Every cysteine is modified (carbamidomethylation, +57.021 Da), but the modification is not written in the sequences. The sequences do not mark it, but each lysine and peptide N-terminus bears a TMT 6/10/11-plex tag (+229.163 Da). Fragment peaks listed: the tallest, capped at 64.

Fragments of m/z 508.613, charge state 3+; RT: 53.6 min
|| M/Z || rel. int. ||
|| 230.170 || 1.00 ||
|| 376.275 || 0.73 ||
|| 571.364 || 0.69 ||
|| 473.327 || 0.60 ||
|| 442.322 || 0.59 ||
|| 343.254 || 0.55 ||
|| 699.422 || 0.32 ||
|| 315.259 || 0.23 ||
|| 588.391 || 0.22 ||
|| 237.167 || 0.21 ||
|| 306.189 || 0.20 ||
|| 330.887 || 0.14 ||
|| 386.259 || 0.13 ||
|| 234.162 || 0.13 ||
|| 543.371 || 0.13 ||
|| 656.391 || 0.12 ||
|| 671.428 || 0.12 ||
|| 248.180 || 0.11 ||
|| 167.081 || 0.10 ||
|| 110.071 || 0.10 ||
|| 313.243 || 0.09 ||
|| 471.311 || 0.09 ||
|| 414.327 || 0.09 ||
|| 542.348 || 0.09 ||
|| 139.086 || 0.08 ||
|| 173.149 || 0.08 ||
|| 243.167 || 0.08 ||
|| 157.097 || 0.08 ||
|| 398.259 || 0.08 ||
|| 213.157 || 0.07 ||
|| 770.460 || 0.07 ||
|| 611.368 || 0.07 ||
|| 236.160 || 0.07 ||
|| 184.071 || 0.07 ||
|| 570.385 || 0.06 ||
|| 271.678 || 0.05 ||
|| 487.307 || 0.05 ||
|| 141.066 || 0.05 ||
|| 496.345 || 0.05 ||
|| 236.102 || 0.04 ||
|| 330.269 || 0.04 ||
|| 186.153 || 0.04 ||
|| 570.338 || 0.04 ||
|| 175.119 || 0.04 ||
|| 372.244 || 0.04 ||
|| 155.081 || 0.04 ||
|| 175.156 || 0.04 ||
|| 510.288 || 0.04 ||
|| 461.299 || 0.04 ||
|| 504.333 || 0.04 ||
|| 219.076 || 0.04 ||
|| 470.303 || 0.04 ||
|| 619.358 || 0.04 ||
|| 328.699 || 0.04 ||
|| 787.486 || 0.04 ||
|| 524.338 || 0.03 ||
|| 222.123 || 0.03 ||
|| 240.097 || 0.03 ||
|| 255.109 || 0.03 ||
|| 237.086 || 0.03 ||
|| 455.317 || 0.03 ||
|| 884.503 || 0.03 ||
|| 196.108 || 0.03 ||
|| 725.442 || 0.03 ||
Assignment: LVEQANS[+79.9663]PK (confident, 99%)
Modifications: phosphorylation on S7 | Intensity explained: 65% | Protein: Pre-mRNA-splicing factor SLU7 (SLU7, O95391) | Location: 209-217 | Measured neutral mass: 1522.817 Da | Residues whose order the peaks leave open: none
Fragment annotation:
- y1+, 376.275
- y2+, 473.327
- y2++, 237.167
- b1+, 343.254
- b2+, 442.322
- b3+, 571.364
- b4+, 699.422
- b5+, 770.460
- b6+, 884.503
- y2-H2O+, 455.317
- y3-H3PO4+, 542.348
- y3-H3PO4++, 271.678
- y4-H3PO4+, 656.391
- y4-H3PO4++, 328.699
- a1+, 315.259
- a2+, 414.327
- a3+, 543.371
- a4+, 671.428
- whole tag, 230.170

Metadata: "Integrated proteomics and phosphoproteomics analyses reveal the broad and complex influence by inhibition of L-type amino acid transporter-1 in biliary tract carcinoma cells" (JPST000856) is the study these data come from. Taxon: Homo sapiens. The sample: strain: HuCCT1; material: biliary tract cancer cells; extract: IMAC phosphopeptide enrichment. Digestion: trypsin. Measurements were performed with Q Exactive as the instrument.